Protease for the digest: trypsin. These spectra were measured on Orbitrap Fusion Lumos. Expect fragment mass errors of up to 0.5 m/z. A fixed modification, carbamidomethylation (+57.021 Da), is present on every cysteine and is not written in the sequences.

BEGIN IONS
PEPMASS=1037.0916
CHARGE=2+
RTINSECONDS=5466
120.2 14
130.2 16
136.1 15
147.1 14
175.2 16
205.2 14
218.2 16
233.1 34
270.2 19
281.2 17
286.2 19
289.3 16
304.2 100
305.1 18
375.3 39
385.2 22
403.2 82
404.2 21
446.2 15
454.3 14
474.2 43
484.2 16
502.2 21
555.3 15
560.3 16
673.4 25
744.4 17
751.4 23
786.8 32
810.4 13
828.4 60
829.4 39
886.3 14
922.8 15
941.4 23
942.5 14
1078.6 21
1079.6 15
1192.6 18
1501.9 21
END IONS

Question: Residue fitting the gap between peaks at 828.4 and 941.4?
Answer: With a residue mass of 113.1, leucine or isoleucine (L/I) matches the gap of 113.0.

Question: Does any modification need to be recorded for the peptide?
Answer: Nope.

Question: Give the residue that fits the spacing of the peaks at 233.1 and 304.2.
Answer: The separation is 71.1, consistent with alanine (A) at residue mass 71.0.

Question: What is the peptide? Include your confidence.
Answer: TMAVVAPLVLHLPAEEIAAK
Conf.: 99%

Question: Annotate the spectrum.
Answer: 304.2 -> b(3), 403.2 -> b(4), 828.4 -> y(8), 474.2 -> a(5), 829.4 -> y(8) M+1, 375.3 -> a(4), 233.1 -> b(2), 786.8 -> y(15)++, 751.4 -> y(14)++, 941.4 -> y(9), 385.2 -> b(4)-H2O or y(4)-NH3, 1078.6 -> y(10), 502.2 -> b(5), 404.2 -> b(4) M+1, 286.2 -> b(3)-H2O, 218.2 -> y(2), 289.3 -> y(3), 484.2 -> b(5)-H2O, 130.2 -> y(1)-NH3, 555.3 -> b(6)-H2O, 1079.6 -> y(10) M+1, 942.5 -> y(9) M+1, 147.1 -> y(1), 205.2 -> a(2), 810.4 -> y(8)-H2O

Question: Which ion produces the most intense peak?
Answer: m/z 304.2: b(3), the first 3 residues (TMA), charge 1+.

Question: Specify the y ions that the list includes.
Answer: y1, y2, y3, y8, y9, y10, y14 and y15.